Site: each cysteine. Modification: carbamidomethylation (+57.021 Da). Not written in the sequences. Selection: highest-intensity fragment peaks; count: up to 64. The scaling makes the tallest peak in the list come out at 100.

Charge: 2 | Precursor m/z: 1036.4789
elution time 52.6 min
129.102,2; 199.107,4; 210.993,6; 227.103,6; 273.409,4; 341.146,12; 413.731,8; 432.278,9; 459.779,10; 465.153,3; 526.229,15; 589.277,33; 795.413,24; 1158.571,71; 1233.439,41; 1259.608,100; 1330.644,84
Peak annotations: 1259.61 (y(11)) | 1330.64 (y(12)) | 1158.57 (y(10)) | 795.41 (y(7)) | 341.15 (int PEN) | 432.28 (y(4)) | 227.10 (int PE) | 199.11 (int TP) | 129.10 (y(1)-H2O)
Sequence: DTPENNAATSFEFSEATLK
Chance of being right: 0.90
Modified residues: none | Monoisotopic mass: 2070.9382 Da | Share of listed intensity explained: 72% | Backbone bonds with an ion: 5 of 18 | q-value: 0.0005

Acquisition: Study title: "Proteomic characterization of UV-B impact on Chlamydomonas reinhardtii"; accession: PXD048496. The analysed material came from Chlamydomonas reinhardtii. Sample details: material: cells, membrane-enriched pellet; treatment: UV-B; time: 16 h; medium: High Salt Medium. Enzyme used for proteolysis: trypsin. MS/MS acquired on Q Exactive HF.